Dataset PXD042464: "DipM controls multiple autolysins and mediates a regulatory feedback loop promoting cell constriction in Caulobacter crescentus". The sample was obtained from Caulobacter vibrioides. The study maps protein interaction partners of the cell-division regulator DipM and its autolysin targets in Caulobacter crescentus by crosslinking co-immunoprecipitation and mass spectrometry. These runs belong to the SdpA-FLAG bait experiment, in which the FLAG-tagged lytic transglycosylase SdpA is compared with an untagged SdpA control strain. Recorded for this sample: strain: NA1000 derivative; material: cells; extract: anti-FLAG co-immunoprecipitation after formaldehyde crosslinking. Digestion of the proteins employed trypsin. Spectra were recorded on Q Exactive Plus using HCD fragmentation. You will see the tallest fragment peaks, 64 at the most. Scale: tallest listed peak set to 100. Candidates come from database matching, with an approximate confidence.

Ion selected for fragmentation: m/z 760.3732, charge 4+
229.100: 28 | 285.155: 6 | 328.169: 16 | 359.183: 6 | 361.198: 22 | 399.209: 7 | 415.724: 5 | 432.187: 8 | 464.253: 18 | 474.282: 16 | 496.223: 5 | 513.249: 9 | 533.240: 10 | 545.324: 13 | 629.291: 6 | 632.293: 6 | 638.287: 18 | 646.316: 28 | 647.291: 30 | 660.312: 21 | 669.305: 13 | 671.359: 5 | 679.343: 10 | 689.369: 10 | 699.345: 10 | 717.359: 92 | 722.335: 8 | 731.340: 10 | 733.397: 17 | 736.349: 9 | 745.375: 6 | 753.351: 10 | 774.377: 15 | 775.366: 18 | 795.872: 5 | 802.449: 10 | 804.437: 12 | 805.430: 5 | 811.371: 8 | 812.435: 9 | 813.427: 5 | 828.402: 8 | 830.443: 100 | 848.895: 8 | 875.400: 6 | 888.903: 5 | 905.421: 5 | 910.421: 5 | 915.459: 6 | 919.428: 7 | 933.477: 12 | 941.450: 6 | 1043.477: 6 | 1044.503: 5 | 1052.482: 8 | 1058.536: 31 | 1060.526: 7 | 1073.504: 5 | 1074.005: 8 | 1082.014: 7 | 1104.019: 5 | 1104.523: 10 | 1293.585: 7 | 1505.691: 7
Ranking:
1. KGMDTLALPMVANFPAPPTEEASTAIWR with an aluminium ion in place of three protons (+23.958 Da) (unlocalised) (90%)
From protein: Soluble lytic murein transglycosylase SdpA (sdpA, A0A0H3C7P1)
Residues: 278-305
Protein's organism: Caulobacter vibrioides
Fragment ions: 229.100 internal PM, 285.155 internal VAN, 328.169 internal PMV, 359.183 b7++, 361.198 y2, 399.209 internal PMVA, 415.724 b8++, 432.187 b4, 464.253 b9++, 474.282 y3, 513.249 internal PMVAN, 533.240 b5, 545.324 y4, 629.291 b6-NH3, 646.316 b6, 660.312 internal PMVANF, 689.369 a7, 699.345 b7-H2O, 717.359 b7, 733.397 y6, 745.375 b14++, 775.366 y14++, 802.449 a8, 804.437 y7, 812.435 b8-H2O, 813.427 b8-NH3, 830.443 b8, 848.895 y15++, 915.459 y8-H2O, 933.477 y8, 941.450 y17++, 1044.503 b20-H2O++, 1058.536 b10